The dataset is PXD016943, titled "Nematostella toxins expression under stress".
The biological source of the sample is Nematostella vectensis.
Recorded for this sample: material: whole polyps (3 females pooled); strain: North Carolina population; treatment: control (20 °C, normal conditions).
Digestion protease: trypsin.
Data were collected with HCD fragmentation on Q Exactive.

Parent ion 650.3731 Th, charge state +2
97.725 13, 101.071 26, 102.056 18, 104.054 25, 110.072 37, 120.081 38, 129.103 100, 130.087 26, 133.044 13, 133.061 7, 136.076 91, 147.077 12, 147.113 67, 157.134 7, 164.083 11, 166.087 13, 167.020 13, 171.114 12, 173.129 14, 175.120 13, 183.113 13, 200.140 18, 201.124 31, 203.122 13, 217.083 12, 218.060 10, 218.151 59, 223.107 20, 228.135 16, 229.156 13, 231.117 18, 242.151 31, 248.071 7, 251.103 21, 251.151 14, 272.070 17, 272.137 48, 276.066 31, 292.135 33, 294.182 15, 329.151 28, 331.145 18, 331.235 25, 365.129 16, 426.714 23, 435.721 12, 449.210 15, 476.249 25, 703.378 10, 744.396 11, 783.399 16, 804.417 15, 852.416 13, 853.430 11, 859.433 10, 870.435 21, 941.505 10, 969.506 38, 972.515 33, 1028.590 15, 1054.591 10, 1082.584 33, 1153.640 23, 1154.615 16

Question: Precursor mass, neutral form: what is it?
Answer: 1298.732 Da, calculated as (m/z − 1.00728) × 2.

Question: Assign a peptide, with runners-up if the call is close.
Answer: RDPATIESVLAK
Reliability: 99%

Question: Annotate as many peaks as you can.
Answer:
129.103 → y1-H2O
147.113 → y1
218.151 → y2
272.137 → b2
969.506 → b9
1082.584 → b10
201.124 → y2-NH3
130.087 → y1-NH3
476.249 → b9-H2O++
331.235 → y3
426.714 → b8-H2O++
870.435 → b8
102.056 → imm E
200.140 → y2-H2O
783.399 → b7
852.416 → b8-H2O
435.721 → b8++
941.505 → a9
1054.591 → a10